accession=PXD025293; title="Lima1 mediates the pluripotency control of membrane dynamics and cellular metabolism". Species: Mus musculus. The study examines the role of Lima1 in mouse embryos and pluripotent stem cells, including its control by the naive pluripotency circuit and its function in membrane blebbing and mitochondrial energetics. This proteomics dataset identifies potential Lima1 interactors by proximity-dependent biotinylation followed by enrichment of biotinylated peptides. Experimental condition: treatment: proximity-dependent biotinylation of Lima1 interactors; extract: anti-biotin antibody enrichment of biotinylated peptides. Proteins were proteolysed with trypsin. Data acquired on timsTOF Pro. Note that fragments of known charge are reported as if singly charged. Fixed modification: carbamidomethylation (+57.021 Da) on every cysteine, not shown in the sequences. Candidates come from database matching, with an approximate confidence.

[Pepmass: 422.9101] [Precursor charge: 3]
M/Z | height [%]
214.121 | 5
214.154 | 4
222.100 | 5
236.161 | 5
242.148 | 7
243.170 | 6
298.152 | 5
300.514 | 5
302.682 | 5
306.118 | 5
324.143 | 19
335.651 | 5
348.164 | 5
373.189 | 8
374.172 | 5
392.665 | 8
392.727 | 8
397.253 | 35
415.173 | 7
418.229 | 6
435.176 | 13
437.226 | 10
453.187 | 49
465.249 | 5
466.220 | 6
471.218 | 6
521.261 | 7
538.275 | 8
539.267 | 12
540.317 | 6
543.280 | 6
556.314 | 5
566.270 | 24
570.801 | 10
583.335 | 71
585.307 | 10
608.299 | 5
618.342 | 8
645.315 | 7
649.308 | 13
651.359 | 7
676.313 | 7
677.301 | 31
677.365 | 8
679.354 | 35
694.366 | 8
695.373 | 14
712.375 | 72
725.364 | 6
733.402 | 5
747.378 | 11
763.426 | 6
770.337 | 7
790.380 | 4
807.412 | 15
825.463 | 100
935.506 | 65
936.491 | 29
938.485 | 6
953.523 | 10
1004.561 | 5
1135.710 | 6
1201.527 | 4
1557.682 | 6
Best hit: SLLQLEWHIK
Assignment confidence: 99%
Other contenders: nothing close
PTMs: none | Molecular formula: C60H95N15O15 | Cleavages seen: 5 of 9 | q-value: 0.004 | Protein's organism: Mus musculus | Measured neutral mass: 1265.708 Da | Order not shown by the fragments: S1-L3, H8-K10
Assigned peaks: internal-LQ-CO (214.154); internal-LQ (242.148); y2-NH3 (243.170); internal-WH (324.143); y3 (397.253); internal-EWH-H2O (435.176); internal-WHI (437.226); internal-EWH (453.187); internal-LEWH (566.270); y4 (583.335); y5-H2O (694.366); y5 (712.375); y6 (825.463); y7-H2O (935.506); y7-NH3 (936.491); y7 (953.523)